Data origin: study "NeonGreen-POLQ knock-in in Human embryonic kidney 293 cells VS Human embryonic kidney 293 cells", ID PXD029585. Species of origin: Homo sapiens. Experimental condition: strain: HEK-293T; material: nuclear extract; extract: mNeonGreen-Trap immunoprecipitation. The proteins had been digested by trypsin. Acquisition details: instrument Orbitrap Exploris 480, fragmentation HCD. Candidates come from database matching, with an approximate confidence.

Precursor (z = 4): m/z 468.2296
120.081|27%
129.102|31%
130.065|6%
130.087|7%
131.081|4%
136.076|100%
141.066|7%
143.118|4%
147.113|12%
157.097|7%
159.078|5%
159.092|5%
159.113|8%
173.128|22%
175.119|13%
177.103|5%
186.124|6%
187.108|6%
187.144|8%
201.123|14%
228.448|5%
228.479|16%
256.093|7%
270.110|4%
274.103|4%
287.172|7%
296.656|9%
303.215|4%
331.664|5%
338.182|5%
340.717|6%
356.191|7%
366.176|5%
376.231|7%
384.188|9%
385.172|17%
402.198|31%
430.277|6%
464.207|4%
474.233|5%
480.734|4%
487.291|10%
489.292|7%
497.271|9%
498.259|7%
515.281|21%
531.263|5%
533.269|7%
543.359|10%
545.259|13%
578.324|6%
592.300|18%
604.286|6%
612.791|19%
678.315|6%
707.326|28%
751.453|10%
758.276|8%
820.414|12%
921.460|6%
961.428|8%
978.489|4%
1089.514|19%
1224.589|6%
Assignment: KGTDIMYT(-18.01)GTLDCWRK
ID confidence: 0.75
Alternative assignments: KGTDIMYTGT(-18.01)LDCWRK (0.10)
Protein match: ADP/ATP translocase 2 (SLC25A5, P05141) | Protein's organism: Homo sapiens | Neutral mass: 1868.889 Da
Fragment ions, assuming the first: imm(Y) at 136.076 | b4 at 402.198 | y1-18 at 129.102 | y5 at 707.326 | b5 at 515.281 | y10^2+ at 612.791 | y4 at 592.300 | b4-17 at 385.172 | y6 at 820.414 | y1 at 147.113 | b5-18 at 497.271 | y4^2+ at 296.656 | b4-18 at 384.188 | int(GTD-18) at 256.093 | b3 at 287.172 | y3 at 489.292 | int(T(-18.01)G) at 141.066 | b5-17 at 498.259 | y1-17 at 130.087 | y7 at 921.460 | y11^2+ at 678.315 | y10 at 1224.589 | y10-17^2+ at 604.286 | b2 at 186.124 | imm(W) at 159.092 | y9^2+ at 531.263 | int(GT) at 159.078 | int(GTD) at 274.103 | y8 at 978.489 | y2 at 303.215 | y8-18^2+ at 480.734 | int(GT-28) at 131.081